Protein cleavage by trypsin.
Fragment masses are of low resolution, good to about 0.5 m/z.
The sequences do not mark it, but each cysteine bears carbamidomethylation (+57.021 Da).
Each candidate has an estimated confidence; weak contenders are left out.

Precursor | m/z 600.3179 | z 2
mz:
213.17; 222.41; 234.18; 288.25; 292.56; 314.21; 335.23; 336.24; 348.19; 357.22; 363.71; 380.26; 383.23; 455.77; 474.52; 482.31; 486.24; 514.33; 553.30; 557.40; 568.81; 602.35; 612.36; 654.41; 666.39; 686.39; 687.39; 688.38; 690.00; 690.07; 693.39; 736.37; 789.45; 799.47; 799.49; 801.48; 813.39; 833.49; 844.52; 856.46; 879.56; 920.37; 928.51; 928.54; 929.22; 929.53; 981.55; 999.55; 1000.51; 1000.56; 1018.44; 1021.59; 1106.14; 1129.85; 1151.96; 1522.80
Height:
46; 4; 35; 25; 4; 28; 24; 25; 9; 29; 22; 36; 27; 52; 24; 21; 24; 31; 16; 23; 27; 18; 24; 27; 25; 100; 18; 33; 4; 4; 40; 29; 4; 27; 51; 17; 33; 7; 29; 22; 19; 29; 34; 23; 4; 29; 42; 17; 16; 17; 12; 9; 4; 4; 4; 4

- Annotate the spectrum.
  234.18 -> y2 +SK, 335.23 -> y3 +T, 482.31 -> y4 +F, 686.39 -> y6 +GF, 799.49 -> y7 +L, 928.51 -> y8 +E, 999.55 -> y9 +A, 514.33 -> b5, 612.36 -> y5-NH3, 455.77 -> y8-H2O^2, 383.23 -> b4-H2O, 553.30 -> b6-H2O, 687.39 -> y6+i

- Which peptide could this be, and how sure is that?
  SLAELGFFTSK
Certainty: 99%
Runners-up: none found

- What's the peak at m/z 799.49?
  That peak, m/z 799.49, is y7: the last 7 residues (LGFFTSK), charge 1+.

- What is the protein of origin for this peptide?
  Vacuolar protein sorting-associated protein 33 (VPS33, P20795), residues 481 to 491.

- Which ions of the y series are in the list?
  y2, y3, y4, y6, y7, y8 and y9.

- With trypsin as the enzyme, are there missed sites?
  No missed sites.